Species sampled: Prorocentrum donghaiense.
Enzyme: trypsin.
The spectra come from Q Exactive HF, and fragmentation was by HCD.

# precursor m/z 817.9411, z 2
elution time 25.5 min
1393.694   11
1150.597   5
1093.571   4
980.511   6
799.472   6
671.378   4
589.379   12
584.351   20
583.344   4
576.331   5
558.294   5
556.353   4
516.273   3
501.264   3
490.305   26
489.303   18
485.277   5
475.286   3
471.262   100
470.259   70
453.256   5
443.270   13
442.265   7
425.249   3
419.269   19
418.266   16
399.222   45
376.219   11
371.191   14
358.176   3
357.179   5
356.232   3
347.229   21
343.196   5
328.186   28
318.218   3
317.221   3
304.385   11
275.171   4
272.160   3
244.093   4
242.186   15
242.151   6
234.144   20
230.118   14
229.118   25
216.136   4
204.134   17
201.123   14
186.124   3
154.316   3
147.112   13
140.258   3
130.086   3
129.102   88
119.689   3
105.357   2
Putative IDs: {"LKNEGIEFQTVTAGK": 0.90}
PTMs: none
Elemental formula: C72H119N19O24
Calculated monoisotopic mass: 1633.8675 Da
Error: +0.1 ppm
Share of listed intensity explained: 23%
From protein: Peptidase S49 domain-containing protein (PCOR1329_LOCUS81109, A0ABN9Y263)
Protein positions: 313-327
Labelled peaks:
mz,ion
129.102,y1-H2O
130.086,y1-NH3
147.112,y1
186.124,y2-H2O
204.134,y2
242.186,b2
275.171,y3
356.232,b3
376.219,y4
475.286,y5
576.331,y6
980.511,y9
1393.694,y13